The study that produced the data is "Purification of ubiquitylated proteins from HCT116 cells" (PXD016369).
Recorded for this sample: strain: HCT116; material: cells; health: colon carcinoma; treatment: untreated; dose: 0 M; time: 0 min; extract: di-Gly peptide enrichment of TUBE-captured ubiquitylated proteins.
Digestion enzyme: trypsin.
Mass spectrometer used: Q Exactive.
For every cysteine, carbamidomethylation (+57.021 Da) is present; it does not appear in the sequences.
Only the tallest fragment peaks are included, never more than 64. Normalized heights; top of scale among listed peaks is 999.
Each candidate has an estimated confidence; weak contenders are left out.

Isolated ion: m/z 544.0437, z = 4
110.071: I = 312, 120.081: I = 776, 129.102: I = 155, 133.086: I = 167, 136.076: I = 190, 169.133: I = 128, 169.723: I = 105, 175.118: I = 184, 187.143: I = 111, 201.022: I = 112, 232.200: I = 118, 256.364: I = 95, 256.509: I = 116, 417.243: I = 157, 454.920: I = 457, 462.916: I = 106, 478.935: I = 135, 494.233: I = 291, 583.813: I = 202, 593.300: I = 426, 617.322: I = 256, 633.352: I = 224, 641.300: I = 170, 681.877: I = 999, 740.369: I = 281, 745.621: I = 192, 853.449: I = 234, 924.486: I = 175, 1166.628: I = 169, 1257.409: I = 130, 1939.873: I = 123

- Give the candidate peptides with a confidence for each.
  {"VAHADVFAPVK[+114.0429]AHVAELER": "confident"}

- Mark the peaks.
  175.118 (y1), 417.243 (y3), 617.322 (y5), 853.449 (y7), 924.486 (y8), 1166.628 (y9), 583.813 (y9++), 633.352 (y10++), 681.877 (y11++), 454.920 (y11+++), 494.233 (b5), 593.300 (b6), 740.369 (b7), 110.071 (imm(H)), 120.081 (imm(F))

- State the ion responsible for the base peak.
  m/z 681.877 represents y11++, namely the last 11 residues (PVKAHVAELER), charge 2+.

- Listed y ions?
  y1, y3, y5, y7, y8, y9, y10 and y11.

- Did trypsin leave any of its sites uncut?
  None.